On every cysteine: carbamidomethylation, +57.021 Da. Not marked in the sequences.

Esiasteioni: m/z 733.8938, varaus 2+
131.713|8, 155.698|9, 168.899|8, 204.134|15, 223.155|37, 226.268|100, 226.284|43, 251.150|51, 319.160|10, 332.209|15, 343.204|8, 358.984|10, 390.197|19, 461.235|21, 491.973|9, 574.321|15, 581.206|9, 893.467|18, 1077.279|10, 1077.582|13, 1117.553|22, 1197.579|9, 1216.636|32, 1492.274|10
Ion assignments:
  204.134 y_2
  223.155 a_2
  251.150 b_2
  319.160 y_3
  332.209 b_3-H2O
  390.197 y_4
  461.235 y_5
  574.321 y_6
  893.467 b_8
  1077.582 b_10
  1117.553 y_11
  1216.636 y_12
Assignment: HLVCNGLVLAADGK
Certainty: very high
Competing matches: none
Share of listed intensity explained: 53% | Backbone bonds with an ion: 7 of 13 | Protein match: isoleucine--tRNA ligase (CHLRE_16g651750v5, A8J9F3) | Residues: 610-623 | Taxon: Chlamydomonas reinhardtii

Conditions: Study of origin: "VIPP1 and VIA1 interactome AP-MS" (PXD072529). Species in the dataset: Synechocystis sp. PCC 6803 and Chlamydomonas reinhardtii. Sample details: extract: co-immunoprecipitation eluate, in-gel trypsin digest. Protease for the digest: trypsin. Fragmentation method: HCD.